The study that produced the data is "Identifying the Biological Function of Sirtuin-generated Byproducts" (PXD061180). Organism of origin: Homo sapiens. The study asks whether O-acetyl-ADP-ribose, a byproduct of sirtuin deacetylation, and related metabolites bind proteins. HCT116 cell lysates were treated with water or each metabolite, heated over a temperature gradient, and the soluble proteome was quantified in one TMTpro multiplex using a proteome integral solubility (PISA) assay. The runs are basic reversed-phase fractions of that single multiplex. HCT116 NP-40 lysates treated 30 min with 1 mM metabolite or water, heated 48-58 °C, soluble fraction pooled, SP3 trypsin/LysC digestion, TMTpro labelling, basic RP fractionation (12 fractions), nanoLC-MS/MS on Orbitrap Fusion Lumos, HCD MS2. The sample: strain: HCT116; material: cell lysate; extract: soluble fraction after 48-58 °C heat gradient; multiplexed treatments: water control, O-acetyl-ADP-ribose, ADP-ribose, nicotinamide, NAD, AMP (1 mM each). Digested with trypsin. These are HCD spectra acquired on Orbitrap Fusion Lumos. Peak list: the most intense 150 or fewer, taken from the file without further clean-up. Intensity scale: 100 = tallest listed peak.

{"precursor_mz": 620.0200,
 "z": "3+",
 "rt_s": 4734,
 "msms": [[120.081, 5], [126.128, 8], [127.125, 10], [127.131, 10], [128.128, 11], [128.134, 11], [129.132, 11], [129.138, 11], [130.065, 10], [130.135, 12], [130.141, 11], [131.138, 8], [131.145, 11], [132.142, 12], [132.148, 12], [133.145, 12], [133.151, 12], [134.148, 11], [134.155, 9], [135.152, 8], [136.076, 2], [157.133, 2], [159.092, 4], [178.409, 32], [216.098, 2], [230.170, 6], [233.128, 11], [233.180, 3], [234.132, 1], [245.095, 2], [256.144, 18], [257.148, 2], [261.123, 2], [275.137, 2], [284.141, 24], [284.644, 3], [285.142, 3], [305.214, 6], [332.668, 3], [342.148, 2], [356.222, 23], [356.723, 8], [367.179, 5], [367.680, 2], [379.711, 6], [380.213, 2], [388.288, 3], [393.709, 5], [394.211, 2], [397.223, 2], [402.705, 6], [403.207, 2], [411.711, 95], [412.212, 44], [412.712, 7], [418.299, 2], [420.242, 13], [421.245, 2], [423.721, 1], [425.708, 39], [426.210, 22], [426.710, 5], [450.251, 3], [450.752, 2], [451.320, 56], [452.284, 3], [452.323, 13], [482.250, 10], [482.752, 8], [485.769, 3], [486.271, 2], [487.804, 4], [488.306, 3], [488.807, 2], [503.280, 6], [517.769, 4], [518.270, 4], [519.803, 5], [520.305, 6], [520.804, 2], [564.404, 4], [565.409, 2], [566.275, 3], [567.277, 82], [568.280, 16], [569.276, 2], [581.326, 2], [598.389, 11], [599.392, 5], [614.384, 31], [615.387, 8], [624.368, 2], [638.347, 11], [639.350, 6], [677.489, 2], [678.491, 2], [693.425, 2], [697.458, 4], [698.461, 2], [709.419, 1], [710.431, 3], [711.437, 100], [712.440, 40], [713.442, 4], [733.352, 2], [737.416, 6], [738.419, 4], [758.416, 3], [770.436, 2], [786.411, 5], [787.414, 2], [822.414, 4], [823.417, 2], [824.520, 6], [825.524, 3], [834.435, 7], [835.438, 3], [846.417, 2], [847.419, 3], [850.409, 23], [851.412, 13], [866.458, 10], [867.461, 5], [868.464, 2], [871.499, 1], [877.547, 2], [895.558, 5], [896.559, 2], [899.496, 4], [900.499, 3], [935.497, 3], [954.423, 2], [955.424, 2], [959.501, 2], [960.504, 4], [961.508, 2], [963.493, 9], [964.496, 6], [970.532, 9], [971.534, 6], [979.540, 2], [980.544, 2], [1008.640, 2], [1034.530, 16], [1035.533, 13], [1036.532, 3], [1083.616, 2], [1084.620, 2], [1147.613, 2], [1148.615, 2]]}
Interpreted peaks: 126.128: reporter; 127.125: reporter; 127.131: reporter; 128.128: reporter; 128.134: reporter; 129.132: reporter; 129.138: reporter; 130.135: reporter; 130.141: reporter; 131.138: reporter; 131.145: reporter; 132.142: reporter; 132.148: reporter; 133.145: reporter; 133.151: reporter; 134.148: reporter; 134.155: reporter; 135.152: reporter; 136.076: immonium Y; 159.092: immonium W; 233.128: internal-PY-CO; 234.132: internal-PY-CO isotope; 245.095: internal-M[+15.9949]P; 256.144: internal-PW-CO; 257.148: internal-PW-CO isotope; 261.123: internal-PY; 284.141: internal-PW; 285.142: internal-PW isotope; 305.214: whole tag; 356.222: y3^2+; 356.723: y3^2+ isotope; 397.223: internal-PWL; 420.242: b1; 421.245: b1 isotope; 451.320: y1; 452.323: y1 isotope; 503.280: b2-CH4SO; 567.277: b2; 568.280: b2 isotope; 614.384: y2; 615.387: y2 isotope; 693.425: y3-H2O; 711.437: y3; 712.440: y3 isotope; 713.442: y3 2nd isotope; 786.411: b4-CH4SO; 787.414: b4-CH4SO isotope; 822.414: a4; 823.417: a4 isotope; 824.520: y4; 825.524: y4 isotope; 850.409: b4; 851.412: b4 isotope; 895.558: y5; 896.559: y5 isotope; 899.496: b5-CH4SO; 900.499: b5-CH4SO isotope; 935.497: a5; 963.493: b5; 964.496: b5 isotope; 970.532: b6-CH4SO; 971.534: b6-CH4SO isotope; 1008.640: y6; 1034.530: b6; 1035.533: b6 isotope; 1036.532: b6 2nd isotope; 1083.616: b7-CH4SO; 1084.620: b7-CH4SO isotope; 1147.613: b7; 1148.615: b7 isotope
Proposed peptide: [+304.2071]-DM[+15.9949]PWLALPYK[+304.2071] - confident
Modifications: a TMTpro tag on the N-terminus, oxidation on M2 and a TMTpro tag on K10 | Elemental formula: C76[13C]14H138N14[15N]4O21S | Calculated mass: 1857.0356 Da | Precursor error: +1.4 ppm | Matched intensity: 62% | Source protein: Nucleoredoxin (NXN, Q6DKJ4) | Protein positions: 106-115 | Taxon: Homo sapiens | Neutral mass: 1857.038 Da | Order taken from the database: P3-W4